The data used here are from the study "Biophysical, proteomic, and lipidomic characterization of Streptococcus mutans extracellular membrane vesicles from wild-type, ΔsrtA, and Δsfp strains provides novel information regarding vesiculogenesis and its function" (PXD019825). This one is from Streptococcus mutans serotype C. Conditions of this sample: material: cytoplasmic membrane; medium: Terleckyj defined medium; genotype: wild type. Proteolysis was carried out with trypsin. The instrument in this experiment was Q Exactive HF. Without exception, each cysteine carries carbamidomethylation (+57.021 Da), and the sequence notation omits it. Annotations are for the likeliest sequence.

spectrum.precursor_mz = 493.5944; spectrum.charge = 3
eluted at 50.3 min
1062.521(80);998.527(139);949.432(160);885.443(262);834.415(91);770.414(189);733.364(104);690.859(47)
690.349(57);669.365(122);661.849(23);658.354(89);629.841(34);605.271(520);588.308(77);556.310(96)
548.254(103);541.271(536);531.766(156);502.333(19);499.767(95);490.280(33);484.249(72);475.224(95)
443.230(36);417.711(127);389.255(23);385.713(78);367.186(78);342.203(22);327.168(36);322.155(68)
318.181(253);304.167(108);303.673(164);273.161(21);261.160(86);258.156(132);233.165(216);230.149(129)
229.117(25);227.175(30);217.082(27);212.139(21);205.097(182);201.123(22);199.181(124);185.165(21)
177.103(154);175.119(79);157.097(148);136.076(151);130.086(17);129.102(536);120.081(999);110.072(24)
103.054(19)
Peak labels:
120.081 → immonium F
129.102 → a(2)
157.097 → b(2)
175.119 → y(1)
177.103 → int GF-CO
199.181 → int LL-CO
201.123 → int LD-CO
205.097 → int GF
212.139 → int TK-H2O
217.082 → int DT
227.175 → int LL
229.117 → int LD
230.149 → int TK
233.165 → int FL-CO
258.156 → y(2)-CH4SO
261.160 → int FL
304.167 → b(3)
318.181 → int GFL
322.155 → y(2)
342.203 → int LLD
367.186 → y(6)++
385.713 → y(7)-CH4SO++
417.711 → y(7)++
475.224 → y(8)++
484.249 → y(4)-CH4SO
499.767 → y(9)-CH4SO++
531.766 → y(9)++
541.271 → y(5)-CH4SO
548.254 → y(4)
556.310 → y(10)-CH4SO++
588.308 → y(10)++
605.271 → y(5)
629.841 → y(11)-CH4SO++
658.354 → y(12)-CH4SO++
661.849 → y(11)++
669.365 → y(6)-CH4SO
690.349 → y(12)++
733.364 → y(6)
770.414 → y(7)-CH4SO
834.415 → y(7)
885.443 → y(8)-CH4SO
949.432 → y(8)
998.527 → y(9)-CH4SO
1062.521 → y(9)
Leading candidate: VGFLLDTKGPEM[+15.9949]R, 0.99
Formula: C65H107N17O20S; Calculated mass: 1477.7599 Da; Explained intensity: 92%; Cleavages seen: 11 of 12; Protein match: Pyruvate kinase (pyk, A0AAX1K3G1); Residues: 83-95; Precursor neutral mass: 1477.761 Da